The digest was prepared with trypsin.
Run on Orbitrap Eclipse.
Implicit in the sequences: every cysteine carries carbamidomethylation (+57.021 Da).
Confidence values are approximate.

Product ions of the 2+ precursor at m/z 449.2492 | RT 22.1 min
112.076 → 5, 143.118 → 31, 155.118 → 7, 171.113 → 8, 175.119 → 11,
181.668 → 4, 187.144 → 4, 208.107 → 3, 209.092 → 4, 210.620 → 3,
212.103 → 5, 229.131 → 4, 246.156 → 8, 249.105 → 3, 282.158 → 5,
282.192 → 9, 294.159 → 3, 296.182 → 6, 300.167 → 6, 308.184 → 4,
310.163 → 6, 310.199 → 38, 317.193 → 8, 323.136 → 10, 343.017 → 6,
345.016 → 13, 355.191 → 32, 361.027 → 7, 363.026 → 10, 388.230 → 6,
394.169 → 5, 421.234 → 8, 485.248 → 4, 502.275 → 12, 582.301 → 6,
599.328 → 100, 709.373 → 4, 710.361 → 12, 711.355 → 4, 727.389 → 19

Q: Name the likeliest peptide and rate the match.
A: AVQPNAAAR
Match confidence: very strong
Other possibilities: none close

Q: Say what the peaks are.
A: 175.119 y1+, 246.156 y2+, 317.193 y3+, 388.230 y4+, 502.275 y5+, 599.328 y6+, 300.167 y6++, 727.389 y7+, 171.113 b2+, 229.131 y2-NH3+, 485.248 y5-NH3+, 582.301 y6-NH3+, 710.361 y7-NH3+, 143.118 a2+, 212.103 internal-PN

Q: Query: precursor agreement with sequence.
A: Calculation gives m/z 449.2487, hence an error of +1.2 ppm.

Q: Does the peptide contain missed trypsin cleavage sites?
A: The peptide contains none.

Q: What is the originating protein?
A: Haloalkane dehalogenase 2 (dhmA2, P9WMS1), residues 189 to 197.

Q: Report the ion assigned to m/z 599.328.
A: m/z 599.328 is assigned as y6+, that is, the last 6 residues (PNAAAR), charge 1+.